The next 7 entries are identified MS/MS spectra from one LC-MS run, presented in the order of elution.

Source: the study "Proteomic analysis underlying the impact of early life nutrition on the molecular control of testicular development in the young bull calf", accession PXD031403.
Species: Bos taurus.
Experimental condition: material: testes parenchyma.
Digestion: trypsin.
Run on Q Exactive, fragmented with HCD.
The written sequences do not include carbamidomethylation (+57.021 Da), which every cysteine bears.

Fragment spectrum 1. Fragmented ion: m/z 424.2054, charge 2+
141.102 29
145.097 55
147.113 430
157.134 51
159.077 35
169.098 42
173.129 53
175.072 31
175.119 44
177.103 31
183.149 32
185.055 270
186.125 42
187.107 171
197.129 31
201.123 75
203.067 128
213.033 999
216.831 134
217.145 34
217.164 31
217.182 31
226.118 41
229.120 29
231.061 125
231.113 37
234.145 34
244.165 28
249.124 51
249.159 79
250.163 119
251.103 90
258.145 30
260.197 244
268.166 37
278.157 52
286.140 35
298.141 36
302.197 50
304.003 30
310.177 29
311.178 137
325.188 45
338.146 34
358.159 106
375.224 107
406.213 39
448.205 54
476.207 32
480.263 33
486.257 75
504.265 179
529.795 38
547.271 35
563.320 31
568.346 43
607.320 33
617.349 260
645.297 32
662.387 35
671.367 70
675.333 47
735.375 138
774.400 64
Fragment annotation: 147.113 y1 +K | 260.197 y2 +I | 375.224 y3 +D | 504.265 y4 +E | 617.349 y5 +L | 231.061 b2 +DD | 486.257 y4-H2O | 203.067 a2 | 358.159 int DLE
Suggested sequence: DDLEDIK
P(correct): 99%
Mods: none
Error: -1.0 ppm
Matched intensity: 29%
Source protein: 54 kDa nucleoporin (NUP54, A0AAA9TE19)
Location: 540-546
Neutral mass: 846.396 Da

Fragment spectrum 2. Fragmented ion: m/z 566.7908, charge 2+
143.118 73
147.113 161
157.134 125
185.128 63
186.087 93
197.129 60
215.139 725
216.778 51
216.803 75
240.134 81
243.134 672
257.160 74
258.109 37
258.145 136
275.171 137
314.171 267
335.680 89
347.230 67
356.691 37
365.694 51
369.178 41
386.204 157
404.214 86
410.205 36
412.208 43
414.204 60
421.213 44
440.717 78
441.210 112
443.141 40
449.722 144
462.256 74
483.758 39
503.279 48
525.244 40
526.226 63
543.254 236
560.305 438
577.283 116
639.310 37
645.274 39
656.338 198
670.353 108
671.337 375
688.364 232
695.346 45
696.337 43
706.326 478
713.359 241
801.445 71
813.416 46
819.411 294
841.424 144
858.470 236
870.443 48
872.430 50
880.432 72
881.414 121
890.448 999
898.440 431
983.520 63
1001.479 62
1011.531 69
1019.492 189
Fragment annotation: 147.113 y1 +K | 347.230 y3 +TV | 462.256 y4 +D | 577.283 y5 +D | 706.326 y6 +E | 819.411 y7 +I | 410.205 y7²⁺ | 890.448 y8 +A | 1019.492 y9 +E | 243.134 b2 +LE | 314.171 b3 +A | 872.430 y8-H2O | 1001.479 y9-H2O | 215.139 a2 | 157.134 int AI-CO | 185.128 int AI
Suggested sequence: LEAIEDDTVK
P(correct): 99%
Mods: none
Error: +1.0 ppm
Matched intensity: 45%
Source protein: Ubiquitin carboxyl-terminal hydrolase 14 (USP14, Q0IIF7)
Location: 215-224
Neutral mass: 1131.567 Da
Likely interfering peptide: QREELGQGLQGVEQK (3+), giving 275.171 y2 | 404.214 y3 | 503.279 y4 | 543.254 b4 | 560.305 y5 | 656.338 b5 | 688.364 y6 | 713.359 b6 | 801.445 y7 | 858.470 y8 | 898.440 b8

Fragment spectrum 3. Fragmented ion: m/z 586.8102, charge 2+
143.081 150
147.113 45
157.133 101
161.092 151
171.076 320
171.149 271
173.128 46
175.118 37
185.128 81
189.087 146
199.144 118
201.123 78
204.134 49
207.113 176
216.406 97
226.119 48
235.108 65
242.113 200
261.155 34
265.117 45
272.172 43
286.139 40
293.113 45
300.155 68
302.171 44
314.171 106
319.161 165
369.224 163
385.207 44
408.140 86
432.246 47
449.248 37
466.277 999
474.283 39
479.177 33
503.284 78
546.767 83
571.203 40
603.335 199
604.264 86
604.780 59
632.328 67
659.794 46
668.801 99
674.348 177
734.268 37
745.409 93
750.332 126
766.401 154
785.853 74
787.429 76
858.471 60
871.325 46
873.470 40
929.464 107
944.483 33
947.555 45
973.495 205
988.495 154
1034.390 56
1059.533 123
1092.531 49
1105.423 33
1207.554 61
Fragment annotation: 147.113 y1 +K | 261.155 y2 +N | 503.284 y4 +EL | 632.328 y5 +E | 745.409 y6 +L | 873.470 y7 +Q | 988.495 y8 +D | 1059.533 y9 +A | 185.128 b2 +IA | 300.155 b3 +D | 157.133 a2
Suggested sequence: IADQLEELNK
P(correct): 90%
Mods: none
Error: -2.2 ppm
Matched intensity: 13%
Source protein: BAG family molecular chaperone regulator 1 (BAG1, A0AAA9S5M1)
Location: 224-233
Neutral mass: 1171.606 Da
Likely interfering peptide: VVDALGNAIDGK (2+), giving 199.144 b2 | 204.134 y2 | 314.171 b3 | 319.161 y3 | 385.207 b4 | 432.246 y4 | 674.348 y7 | 787.429 y8 | 858.471 y9 | 973.495 y10

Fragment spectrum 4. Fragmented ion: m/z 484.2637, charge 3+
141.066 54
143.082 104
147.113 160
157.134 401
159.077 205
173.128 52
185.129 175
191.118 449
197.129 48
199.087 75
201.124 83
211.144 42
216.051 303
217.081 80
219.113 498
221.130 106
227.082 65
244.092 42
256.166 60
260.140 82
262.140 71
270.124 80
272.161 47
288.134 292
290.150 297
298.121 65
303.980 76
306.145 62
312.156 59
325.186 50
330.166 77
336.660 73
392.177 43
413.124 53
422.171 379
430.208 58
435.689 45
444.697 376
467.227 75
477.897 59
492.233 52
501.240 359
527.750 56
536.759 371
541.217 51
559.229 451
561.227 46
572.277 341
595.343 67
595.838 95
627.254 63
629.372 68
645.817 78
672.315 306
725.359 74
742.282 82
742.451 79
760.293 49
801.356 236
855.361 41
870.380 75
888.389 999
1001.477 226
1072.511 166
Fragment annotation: 629.372 y5 | 742.451 y6 +L | 244.092 b2 +DQ | 572.277 b5 +QLS | 595.343 y10-H2O²⁺ | 595.838 y10-NH3²⁺ | 467.227 b4-H2O
Suggested sequence: DQQLSHLQNLVR
P(correct): 90%
Mods: none
Error: +0.3 ppm
Matched intensity: 8%
Source protein: Golgin B1 (GOLGB1, A0AAA9SMB5)
Location: 2988-2999
Neutral mass: 1449.769 Da

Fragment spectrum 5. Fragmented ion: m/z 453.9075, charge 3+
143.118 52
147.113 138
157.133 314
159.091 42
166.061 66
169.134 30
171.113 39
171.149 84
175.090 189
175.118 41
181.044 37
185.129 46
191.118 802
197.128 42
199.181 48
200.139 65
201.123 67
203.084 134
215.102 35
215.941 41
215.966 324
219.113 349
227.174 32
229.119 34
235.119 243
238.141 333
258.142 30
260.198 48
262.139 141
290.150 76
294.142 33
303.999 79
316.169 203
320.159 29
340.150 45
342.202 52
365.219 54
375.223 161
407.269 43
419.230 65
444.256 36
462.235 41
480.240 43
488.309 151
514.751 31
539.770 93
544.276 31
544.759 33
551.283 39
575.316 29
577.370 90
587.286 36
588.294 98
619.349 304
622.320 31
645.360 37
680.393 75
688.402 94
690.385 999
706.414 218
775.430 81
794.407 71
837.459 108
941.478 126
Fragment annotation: 147.113 y1 +K | 365.219 y3 +AF | 551.283 y5 +AD | 622.320 y6 +A | 794.407 y8 +TA | 941.478 y9 +F | 539.770 y10²⁺ +H | 588.294 y11²⁺ +P | 185.129 b2 +AI | 462.235 y4-H2O | 157.133 a2
Suggested sequence: AIPHFTAAADAFK
P(correct): 90%
Mods: none
Error: +1.8 ppm
Matched intensity: 14%
Source protein: Protein disulfide-isomerase A5 (PDIA5, Q2KIL5)
Location: 434-446
Neutral mass: 1358.701 Da
Likely interfering peptide: AFAMIIDK (2+), giving 219.113 b2 | 262.139 y2 | 290.150 b3 | 375.223 y3 | 488.309 y4 | 619.349 y5 | 690.385 y6 | 837.459 y7

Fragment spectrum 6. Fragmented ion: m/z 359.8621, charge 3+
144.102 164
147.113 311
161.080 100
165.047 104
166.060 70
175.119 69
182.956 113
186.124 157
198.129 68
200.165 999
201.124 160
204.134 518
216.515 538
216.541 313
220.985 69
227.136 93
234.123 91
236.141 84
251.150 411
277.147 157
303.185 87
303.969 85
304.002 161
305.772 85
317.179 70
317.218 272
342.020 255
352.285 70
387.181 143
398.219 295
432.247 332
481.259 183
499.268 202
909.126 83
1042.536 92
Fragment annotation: 147.113 y1 +K | 204.134 y2 +G | 317.218 y3 +L | 432.247 y4 +D | 251.150 b2 +LH | 398.219 b3 +F | 499.268 b4 +T | 186.124 y2-H2O | 481.259 b4-H2O
Suggested sequence: LHFTFDLGK
P(correct): 99%
Mods: none
Error: -0.9 ppm
Matched intensity: 38%
Source protein: Basement membrane-specific heparan sulfate proteoglycan core protein (LAMA1, F1MEG3)
Location: 2787-2795
Neutral mass: 1076.564 Da

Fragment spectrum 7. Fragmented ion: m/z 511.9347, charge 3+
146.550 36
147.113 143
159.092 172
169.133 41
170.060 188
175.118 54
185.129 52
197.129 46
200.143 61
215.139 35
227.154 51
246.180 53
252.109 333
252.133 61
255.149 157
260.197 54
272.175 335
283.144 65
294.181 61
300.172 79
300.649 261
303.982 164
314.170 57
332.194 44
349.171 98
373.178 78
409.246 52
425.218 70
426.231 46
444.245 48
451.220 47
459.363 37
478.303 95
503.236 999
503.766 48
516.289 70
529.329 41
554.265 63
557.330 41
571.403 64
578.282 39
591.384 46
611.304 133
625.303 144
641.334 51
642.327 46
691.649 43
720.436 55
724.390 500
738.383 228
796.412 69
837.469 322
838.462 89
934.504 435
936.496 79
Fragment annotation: 147.113 y1 +K | 294.181 y2 +F | 425.218 y3 +M | 554.265 y4 +E | 625.303 y5 +A | 738.383 y6 +L | 934.504 y8 +PV | 516.289 y9²⁺ +P | 252.109 b2 +HN | 503.236 b5 +PPG | 300.649 b6²⁺ +P | 349.171 b7²⁺ +P | 796.412 b8 +V | 169.133 int PV-CO | 185.129 int LA | 197.129 int PV | 252.133 int PPG | 314.170 int LAE | 478.303 int PPVLA | 641.334 int PVLAEM
Suggested sequence: HNPPGPPVLAEMFK
P(correct): 99%
Mods: none
Error: +0.8 ppm
Matched intensity: 50%
Source protein: Obscurin-like protein 1 (OBSL1, E1BNH9)
Location: 515-528
Neutral mass: 1532.782 Da